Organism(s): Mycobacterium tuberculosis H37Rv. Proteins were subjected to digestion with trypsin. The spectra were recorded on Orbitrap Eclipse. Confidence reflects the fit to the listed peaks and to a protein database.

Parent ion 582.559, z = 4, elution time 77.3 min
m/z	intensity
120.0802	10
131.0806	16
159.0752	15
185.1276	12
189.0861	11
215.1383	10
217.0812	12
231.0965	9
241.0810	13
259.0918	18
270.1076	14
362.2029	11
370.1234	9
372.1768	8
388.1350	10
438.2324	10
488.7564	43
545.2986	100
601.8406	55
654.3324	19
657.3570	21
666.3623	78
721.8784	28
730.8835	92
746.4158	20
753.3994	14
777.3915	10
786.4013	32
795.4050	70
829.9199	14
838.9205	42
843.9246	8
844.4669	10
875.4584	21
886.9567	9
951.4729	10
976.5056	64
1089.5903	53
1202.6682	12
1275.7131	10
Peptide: LAAAVESGSEHPIGAAIVAAAHER
Certainty: probable
Modified residues: none | Elemental formula: C100H163N31O33 | Calculated monoisotopic mass: 2326.2030 Da | Intensity explained: 10% | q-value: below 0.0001 | Protein: Probable copper-exporting P-type ATPase V (ctpV, P9WPS3) | Taxon: Mycobacterium tuberculosis | Observed mass: 2326.207 Da | Stretches of unproven order: L1-A2, A3-V5, S7-S9, E10-H11, P12-I17, A19-R24
Fragment matches: 185.1276 [b2], 654.3324 [y6], 753.3994 [y7], 786.4013 [b9], 886.9567 [y18(2+)], 951.4729 [y19(2+)], 1275.7131 [y13]
Probable second peptide in the scan: ASEEEILTEIRDSQK, charge 3, m/z 583.30; its peaks: 159.0752 [b2], 362.2029 [y3], 746.4158 [y6], 875.4584 [y7], 976.5056 [y8], 1089.5903 [y9], 1202.6682 [y10]